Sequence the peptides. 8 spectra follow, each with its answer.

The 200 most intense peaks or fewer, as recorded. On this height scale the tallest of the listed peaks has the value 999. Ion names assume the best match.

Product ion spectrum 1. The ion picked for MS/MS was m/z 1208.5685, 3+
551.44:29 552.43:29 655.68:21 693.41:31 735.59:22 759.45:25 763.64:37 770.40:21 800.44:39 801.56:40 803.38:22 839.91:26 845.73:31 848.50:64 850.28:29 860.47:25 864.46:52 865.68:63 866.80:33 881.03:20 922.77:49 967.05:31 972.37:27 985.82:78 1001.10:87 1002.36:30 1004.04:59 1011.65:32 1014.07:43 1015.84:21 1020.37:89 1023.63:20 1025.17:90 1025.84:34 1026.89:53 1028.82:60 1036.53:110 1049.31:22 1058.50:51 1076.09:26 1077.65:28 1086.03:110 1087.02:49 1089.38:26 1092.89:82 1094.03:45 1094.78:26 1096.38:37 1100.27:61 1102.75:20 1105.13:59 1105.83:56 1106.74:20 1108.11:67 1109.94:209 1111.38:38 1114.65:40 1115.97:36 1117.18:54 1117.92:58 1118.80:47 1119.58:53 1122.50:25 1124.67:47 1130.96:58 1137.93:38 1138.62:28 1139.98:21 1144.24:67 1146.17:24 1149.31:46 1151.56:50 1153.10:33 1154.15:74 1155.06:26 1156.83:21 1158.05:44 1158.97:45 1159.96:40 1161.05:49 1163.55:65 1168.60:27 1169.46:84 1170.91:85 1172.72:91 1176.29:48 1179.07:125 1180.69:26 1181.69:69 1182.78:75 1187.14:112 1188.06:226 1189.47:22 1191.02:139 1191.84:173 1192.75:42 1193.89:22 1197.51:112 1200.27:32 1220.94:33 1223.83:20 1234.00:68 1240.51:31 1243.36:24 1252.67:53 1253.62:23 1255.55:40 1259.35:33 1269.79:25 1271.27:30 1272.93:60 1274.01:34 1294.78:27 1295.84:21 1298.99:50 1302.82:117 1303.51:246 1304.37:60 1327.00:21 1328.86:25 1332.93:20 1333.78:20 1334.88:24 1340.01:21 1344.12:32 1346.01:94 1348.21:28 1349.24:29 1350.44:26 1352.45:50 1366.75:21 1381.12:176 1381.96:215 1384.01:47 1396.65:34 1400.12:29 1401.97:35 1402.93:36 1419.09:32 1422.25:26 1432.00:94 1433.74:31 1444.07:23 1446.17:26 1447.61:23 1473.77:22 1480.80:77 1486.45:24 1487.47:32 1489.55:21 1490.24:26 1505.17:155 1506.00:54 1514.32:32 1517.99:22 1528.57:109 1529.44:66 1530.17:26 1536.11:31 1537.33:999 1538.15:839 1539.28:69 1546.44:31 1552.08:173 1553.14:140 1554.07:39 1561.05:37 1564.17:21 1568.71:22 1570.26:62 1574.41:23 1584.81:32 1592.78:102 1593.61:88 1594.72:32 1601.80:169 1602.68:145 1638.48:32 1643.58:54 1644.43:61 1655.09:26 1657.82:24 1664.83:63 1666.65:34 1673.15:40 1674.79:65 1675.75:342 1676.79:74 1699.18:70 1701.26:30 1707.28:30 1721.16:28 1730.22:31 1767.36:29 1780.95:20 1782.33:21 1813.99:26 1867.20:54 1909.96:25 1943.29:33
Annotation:
mz,ion
1086.03,y19^2
1179.07,y21^2 +AD
1302.82,y23^2 +TF
1025.17,y28^3
1020.37,b9
1381.12,b25^2 or y25^2
1528.57,y12 or y28-NH3^2
Best hit: FQM[+15.9949]EPNTGVTFADVAGVDEAKQDFM[+15.9949]EVVEFLK (confidence 0.90)
Formula: C161H243N37O54S2
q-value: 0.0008

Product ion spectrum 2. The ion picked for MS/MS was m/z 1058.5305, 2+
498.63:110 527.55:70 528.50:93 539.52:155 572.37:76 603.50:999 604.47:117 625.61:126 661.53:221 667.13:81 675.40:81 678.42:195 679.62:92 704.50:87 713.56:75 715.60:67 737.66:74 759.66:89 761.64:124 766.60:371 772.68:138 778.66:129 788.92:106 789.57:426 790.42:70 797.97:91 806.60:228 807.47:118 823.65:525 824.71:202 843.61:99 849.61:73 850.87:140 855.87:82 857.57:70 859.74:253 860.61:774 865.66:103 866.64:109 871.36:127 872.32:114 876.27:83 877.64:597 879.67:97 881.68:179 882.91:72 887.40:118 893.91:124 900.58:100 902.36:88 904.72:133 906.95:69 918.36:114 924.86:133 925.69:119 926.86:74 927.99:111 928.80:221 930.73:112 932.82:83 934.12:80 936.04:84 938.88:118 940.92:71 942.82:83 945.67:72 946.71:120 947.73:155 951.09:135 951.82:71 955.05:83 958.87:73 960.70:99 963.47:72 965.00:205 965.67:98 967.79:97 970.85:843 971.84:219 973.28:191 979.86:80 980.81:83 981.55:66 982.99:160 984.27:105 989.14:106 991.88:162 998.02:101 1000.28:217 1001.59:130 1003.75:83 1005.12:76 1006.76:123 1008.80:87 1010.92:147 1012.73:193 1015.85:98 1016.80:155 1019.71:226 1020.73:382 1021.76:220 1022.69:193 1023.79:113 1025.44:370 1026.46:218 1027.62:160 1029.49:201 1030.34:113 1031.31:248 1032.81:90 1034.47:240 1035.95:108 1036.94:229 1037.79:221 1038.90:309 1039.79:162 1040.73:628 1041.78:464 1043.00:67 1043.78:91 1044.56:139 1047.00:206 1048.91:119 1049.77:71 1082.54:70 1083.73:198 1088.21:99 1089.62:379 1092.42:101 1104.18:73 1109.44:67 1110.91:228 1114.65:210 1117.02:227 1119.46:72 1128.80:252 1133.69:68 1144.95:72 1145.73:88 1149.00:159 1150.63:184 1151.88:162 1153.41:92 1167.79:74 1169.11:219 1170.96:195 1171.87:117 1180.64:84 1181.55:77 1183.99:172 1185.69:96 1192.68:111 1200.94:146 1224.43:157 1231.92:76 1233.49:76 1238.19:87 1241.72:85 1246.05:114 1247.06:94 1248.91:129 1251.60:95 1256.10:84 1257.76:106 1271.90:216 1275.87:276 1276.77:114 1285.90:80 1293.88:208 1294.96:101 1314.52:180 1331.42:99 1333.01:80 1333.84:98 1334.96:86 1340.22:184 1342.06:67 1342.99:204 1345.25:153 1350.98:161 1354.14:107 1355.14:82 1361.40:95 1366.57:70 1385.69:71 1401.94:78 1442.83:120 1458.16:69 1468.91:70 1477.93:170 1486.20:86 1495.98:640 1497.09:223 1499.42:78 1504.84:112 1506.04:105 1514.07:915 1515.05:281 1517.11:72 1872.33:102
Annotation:
mz,ion
603.50,y5
766.60,y6 +Y
823.65,y7 +G
970.85,y8 +F
1083.73,y9 +L
1271.90,y11 +TS
958.87,y17^2
946.71,b9
1293.88,b12 +SLF
1514.07,b14 +GY
806.60,y7-NH3
604.47,y5 isotope
807.47,y7-NH3 isotope
824.71,y7 isotope
971.84,y8 isotope
1294.96,b12 isotope
1515.05,b14 isotope
Best hit: SIESVEEATSLFGYPLM[+15.9949]VK (confidence 0.99)
Formula: C95H150N20O32S
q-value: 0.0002

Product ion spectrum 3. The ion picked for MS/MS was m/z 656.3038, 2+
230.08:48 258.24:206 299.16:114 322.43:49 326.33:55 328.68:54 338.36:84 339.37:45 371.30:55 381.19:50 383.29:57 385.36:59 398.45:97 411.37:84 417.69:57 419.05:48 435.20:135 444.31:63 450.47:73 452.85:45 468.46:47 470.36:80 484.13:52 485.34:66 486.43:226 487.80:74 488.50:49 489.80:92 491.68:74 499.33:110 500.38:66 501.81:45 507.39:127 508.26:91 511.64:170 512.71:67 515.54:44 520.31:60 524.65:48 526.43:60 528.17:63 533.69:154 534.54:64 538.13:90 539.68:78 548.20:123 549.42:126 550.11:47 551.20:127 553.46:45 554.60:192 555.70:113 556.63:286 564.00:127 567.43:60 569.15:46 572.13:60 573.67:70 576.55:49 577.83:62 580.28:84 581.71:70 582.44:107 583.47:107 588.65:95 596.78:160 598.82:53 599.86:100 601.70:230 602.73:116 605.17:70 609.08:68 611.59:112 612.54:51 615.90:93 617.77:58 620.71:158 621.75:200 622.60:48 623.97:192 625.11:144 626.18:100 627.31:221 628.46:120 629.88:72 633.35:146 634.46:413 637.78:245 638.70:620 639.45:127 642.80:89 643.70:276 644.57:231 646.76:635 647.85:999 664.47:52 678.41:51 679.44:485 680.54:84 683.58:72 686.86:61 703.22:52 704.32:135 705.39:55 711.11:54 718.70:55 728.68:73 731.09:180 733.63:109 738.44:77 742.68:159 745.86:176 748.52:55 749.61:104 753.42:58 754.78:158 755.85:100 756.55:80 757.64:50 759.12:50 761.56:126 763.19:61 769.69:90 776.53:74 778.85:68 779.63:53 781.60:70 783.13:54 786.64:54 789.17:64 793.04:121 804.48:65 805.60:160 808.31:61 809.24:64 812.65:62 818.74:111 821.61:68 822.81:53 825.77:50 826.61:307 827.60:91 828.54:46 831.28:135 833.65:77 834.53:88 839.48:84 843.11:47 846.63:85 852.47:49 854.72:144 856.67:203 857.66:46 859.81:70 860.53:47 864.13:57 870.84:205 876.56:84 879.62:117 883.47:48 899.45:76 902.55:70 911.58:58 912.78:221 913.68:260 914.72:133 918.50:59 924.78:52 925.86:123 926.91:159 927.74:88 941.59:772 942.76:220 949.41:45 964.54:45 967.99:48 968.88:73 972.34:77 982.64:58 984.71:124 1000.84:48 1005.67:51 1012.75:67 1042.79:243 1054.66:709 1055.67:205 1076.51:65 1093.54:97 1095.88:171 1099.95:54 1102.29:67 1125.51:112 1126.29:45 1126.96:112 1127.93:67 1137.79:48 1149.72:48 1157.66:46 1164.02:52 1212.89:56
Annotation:
mz,ion
450.47,y4
507.39,y5 +G
679.44,y7 +GD
826.61,y8 +F
941.59,y9 +D
1054.66,y10 +I
258.24,b2 +WA
371.30,b3 +I
486.43,b4 +D
633.35,b5 +F
805.60,b7 +GD
468.46,b4-H2O
680.54,y7 isotope
827.60,y8 isotope
942.76,y9 isotope
1055.67,y10 isotope
Best hit: WAIDFGDGTSSR (confidence 0.99)
Formula: C57H82N16O20
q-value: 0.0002

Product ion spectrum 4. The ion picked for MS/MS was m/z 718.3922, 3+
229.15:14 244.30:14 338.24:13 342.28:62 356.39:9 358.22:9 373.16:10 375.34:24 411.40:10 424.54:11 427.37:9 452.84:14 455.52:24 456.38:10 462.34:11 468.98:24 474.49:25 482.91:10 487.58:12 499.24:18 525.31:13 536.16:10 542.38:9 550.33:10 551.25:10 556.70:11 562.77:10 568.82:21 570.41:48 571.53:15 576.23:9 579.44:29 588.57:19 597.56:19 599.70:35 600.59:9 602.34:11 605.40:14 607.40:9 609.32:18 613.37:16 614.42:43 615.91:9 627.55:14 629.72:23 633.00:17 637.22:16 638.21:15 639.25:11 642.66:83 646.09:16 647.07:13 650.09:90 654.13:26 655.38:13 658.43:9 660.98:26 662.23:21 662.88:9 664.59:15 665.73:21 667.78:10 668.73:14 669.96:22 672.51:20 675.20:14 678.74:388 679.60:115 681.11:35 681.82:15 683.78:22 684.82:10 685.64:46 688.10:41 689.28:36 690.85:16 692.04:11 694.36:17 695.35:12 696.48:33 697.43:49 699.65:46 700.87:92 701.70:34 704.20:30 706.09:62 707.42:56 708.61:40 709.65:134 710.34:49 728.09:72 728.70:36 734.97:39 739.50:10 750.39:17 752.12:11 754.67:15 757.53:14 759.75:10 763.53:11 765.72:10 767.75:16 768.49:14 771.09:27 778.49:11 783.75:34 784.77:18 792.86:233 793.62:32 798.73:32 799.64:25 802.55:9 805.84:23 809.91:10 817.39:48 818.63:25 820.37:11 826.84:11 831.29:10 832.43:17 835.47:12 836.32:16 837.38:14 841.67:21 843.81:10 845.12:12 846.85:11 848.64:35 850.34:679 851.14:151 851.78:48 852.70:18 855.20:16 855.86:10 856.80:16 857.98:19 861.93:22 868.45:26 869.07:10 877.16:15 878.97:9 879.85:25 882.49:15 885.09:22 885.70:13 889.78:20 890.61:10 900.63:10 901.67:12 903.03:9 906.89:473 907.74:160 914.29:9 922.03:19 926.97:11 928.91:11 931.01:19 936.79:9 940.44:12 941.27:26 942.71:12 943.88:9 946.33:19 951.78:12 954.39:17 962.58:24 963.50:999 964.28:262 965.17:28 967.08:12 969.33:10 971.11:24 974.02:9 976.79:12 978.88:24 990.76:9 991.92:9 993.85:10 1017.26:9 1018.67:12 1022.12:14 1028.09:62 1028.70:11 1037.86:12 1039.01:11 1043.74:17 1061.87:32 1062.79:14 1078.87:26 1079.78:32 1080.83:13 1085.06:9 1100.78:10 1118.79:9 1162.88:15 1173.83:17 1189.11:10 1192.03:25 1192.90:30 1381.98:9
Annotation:
mz,ion
614.42,y10^2
650.09,y11^2 +A
678.74,y12^2 +G
728.09,y13^2 +V
792.86,y14^2 +E
850.34,y15^2 +D
906.89,y16^2 +L
963.50,y17^2 +L
642.66,y17^3
342.28,b3 +VEL
570.41,b5 +LD
848.64,b15^2
571.53,b5 isotope
Best hit: VELLDEVGAQYLDHLILGR (confidence 0.99)
Formula: C97H157N25O30
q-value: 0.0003

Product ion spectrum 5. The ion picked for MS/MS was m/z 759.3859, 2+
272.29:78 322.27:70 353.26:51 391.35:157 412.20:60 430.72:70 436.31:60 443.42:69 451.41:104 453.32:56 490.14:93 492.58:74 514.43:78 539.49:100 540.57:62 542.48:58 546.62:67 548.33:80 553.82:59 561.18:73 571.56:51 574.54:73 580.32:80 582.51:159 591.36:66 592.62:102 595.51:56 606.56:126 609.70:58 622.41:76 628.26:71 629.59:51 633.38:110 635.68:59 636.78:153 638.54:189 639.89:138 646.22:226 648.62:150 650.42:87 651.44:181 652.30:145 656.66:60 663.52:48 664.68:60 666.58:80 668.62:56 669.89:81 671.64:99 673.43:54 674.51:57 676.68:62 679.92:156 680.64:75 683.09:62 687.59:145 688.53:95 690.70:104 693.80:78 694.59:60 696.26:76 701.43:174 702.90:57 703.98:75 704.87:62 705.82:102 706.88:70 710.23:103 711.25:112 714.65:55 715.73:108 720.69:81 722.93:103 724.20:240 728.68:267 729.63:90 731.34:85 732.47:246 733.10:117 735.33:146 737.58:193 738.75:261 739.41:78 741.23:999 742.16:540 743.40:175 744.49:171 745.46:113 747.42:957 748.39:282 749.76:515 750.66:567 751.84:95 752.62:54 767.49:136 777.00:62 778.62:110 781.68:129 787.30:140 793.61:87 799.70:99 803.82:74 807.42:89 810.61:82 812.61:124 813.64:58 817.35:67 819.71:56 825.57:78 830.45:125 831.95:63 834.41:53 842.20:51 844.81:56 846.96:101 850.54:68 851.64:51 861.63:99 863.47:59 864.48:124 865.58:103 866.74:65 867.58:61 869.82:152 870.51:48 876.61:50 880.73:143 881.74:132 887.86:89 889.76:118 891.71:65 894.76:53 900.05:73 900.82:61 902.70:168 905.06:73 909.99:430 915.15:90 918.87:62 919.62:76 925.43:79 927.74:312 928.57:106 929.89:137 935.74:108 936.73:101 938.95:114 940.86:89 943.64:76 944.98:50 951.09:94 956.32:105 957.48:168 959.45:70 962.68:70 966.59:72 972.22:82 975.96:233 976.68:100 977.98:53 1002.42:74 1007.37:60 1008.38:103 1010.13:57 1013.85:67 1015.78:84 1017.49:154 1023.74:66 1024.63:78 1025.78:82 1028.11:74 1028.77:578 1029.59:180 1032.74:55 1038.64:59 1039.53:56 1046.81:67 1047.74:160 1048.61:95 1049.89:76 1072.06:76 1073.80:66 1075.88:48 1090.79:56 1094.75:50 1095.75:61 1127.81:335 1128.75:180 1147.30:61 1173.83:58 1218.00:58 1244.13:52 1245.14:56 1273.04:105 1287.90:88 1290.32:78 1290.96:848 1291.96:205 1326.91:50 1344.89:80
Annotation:
mz,ion
582.51,y4
812.61,y6 +TE
927.74,y7 +D
1028.77,y8 +T
1127.81,y9 +V
1290.96,y10 +Y
646.22,y10^2
710.23,y11^2 +Q
391.35,b3 +VQY
574.54,b5-NH3
919.62,b8-NH3
1326.91,b11-NH3
750.66,precursor-H2O^2
813.64,y6 isotope
928.57,y7 isotope
1029.59,y8 isotope
1128.75,y9 isotope
1291.96,y10 isotope
Best hit: VQYVTDTEFFIR (confidence 0.99)
Formula: C71H104N16O21
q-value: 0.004

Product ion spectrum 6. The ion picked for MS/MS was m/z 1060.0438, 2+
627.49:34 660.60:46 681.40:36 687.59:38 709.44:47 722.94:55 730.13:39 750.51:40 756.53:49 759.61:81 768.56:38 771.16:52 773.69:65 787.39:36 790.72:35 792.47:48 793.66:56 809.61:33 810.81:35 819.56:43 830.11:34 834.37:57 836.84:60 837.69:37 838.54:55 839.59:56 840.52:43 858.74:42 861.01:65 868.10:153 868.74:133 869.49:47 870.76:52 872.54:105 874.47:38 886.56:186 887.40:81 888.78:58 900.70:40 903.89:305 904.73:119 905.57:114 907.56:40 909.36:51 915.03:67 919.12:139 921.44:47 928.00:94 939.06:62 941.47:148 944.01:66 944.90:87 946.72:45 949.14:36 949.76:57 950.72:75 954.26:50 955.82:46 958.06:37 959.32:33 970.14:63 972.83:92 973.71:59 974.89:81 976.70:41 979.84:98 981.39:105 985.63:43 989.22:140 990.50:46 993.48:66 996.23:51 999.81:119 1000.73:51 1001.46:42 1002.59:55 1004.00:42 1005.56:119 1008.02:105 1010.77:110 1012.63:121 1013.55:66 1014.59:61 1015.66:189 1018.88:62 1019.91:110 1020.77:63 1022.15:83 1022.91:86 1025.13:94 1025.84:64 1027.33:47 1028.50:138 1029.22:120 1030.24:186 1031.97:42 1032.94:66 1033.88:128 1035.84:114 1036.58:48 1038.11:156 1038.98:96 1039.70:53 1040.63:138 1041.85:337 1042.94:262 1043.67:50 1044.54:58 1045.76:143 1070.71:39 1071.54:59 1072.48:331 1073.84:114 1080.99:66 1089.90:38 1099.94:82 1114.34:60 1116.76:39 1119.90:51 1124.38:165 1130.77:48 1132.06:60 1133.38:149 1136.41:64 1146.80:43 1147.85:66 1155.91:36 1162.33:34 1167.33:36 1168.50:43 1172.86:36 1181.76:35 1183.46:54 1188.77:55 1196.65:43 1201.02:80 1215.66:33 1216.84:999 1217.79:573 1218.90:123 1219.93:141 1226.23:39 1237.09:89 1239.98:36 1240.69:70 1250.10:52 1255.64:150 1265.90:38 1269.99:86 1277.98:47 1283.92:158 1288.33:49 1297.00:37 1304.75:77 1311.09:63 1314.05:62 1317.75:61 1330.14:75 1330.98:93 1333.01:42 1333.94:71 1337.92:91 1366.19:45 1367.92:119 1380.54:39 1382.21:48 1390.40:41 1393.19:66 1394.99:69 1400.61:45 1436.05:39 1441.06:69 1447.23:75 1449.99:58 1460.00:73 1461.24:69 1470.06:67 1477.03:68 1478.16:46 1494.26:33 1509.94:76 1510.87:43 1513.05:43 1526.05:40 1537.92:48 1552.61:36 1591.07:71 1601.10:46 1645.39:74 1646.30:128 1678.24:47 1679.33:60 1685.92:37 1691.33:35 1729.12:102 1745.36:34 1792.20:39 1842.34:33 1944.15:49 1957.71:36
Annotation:
mz,ion
1216.84,y10
886.56,b8-NH3
887.40,b8-NH3 isotope
1217.79,y10 isotope
Best hit: ITNLSNM[+15.9949]IPFYSFTVVEK (confidence 0.90)
Formula: C98H151N21O29S
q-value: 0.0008

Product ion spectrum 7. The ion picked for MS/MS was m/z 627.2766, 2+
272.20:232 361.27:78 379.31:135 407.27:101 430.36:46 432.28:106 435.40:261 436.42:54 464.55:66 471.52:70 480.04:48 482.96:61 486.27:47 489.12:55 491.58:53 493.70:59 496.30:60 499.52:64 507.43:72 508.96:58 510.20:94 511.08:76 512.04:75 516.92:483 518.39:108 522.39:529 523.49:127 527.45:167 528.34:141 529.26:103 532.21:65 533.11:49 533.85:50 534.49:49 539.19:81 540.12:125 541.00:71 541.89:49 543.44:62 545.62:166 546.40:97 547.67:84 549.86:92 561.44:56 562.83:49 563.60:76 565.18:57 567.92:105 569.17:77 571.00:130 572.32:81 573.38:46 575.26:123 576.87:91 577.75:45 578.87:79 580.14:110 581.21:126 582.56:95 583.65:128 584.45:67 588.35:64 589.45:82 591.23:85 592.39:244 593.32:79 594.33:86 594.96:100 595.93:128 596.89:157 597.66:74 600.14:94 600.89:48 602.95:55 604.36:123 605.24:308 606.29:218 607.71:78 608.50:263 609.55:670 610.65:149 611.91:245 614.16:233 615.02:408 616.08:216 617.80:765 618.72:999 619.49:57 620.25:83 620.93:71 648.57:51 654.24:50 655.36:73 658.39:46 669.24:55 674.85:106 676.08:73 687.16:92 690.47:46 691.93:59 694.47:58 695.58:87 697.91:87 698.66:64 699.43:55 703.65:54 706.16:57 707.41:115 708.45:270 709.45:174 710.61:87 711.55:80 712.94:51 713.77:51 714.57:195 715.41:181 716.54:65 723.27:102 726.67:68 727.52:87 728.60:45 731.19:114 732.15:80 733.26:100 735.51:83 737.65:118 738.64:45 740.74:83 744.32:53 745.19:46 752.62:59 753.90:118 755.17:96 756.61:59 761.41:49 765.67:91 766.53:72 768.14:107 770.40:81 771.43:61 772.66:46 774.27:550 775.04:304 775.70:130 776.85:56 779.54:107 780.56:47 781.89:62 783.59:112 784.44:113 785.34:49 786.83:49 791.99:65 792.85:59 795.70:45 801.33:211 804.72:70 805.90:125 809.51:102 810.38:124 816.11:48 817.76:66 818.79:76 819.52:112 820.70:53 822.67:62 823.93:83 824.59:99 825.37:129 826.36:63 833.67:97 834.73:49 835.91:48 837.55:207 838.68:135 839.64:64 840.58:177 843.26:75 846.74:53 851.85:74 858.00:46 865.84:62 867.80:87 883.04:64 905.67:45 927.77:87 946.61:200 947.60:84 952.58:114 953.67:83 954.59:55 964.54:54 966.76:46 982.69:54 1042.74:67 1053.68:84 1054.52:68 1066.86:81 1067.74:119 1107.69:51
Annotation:
mz,ion
272.20,y2 +PR
435.40,y3 +Y
522.39,y4 +S
708.45,y5 +W
837.55,y6 +E
1053.68,y8 +SE
690.47,y5-H2O
819.52,b7 or y6-H2O
618.72,precursor-H2O^2
436.42,y3 isotope
523.49,y4 isotope
838.68,y6 isotope
1054.52,y8 isotope
Best hit: EASEEWSYPR (confidence 0.99)
Formula: C55H76N14O20
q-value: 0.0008

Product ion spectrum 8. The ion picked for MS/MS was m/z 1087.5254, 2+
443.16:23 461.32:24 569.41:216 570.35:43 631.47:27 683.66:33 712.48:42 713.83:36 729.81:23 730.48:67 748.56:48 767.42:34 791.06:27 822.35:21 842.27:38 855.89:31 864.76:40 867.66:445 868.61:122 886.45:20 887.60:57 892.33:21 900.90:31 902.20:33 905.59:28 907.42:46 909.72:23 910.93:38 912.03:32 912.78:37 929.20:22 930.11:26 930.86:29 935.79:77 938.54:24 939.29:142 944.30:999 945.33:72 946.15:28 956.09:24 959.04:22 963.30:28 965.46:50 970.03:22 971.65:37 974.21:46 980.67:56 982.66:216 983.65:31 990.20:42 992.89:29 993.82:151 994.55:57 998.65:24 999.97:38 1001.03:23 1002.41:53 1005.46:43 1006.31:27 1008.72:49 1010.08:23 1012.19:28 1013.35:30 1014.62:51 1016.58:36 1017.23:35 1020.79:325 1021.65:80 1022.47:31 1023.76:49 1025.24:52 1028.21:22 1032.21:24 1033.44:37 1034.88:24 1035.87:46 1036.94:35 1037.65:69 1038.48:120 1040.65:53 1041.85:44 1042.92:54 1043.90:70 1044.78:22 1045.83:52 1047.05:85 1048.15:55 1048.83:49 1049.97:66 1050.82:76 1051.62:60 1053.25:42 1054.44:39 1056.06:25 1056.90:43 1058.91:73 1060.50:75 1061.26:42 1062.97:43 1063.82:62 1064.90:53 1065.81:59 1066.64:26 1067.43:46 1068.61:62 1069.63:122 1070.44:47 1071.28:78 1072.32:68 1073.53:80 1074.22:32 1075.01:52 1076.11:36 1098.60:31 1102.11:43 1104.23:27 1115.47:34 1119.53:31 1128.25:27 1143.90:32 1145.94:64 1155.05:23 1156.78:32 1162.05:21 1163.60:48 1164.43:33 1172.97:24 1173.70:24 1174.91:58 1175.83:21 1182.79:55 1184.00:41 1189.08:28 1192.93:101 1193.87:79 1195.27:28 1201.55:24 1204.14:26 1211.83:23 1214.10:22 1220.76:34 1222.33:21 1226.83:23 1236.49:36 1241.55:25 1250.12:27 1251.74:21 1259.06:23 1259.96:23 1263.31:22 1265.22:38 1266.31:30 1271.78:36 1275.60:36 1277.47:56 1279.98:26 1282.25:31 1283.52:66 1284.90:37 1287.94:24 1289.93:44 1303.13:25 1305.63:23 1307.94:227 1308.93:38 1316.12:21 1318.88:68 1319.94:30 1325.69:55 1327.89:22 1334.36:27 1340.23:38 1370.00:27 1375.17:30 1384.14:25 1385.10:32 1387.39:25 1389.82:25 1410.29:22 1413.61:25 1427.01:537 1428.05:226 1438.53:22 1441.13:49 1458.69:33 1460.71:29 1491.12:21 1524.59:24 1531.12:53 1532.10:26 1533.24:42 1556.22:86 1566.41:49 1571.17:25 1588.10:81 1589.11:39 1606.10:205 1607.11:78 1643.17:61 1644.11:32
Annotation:
mz,ion
569.41,y5
683.66,y6 +N
867.66,y8 +PS
982.66,y9 +D
1427.01,y13
1556.22,y14 +E
944.30,y17^2 +PFS
993.82,y18^2 +V
748.56,b7
1192.93,b11
1307.94,b12 +D
1606.10,b15 +PSN
1588.10,b15-H2O
570.35,y5 isotope
868.61,y8 isotope
983.65,y9 isotope
1193.87,b11 isotope
1308.93,b12 isotope
1428.05,y13 isotope
1607.11,b15 isotope
Best hit: STVPFSEPFSIDPSNPPAER (confidence 0.99)
Formula: C97H144N24O33
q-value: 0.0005

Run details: The specimen is from Selaginella moellendorffii. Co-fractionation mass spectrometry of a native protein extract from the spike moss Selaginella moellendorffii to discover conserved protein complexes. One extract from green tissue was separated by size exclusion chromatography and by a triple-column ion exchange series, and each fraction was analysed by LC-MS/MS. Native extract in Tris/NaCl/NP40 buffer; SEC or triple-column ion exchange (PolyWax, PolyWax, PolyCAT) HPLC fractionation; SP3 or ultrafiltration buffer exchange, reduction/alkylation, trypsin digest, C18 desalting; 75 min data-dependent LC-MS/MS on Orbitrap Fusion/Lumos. The digestion used trypsin. Tandem mass spectra were obtained on Orbitrap Fusion Lumos. Fragment tolerance: 0.5 m/z.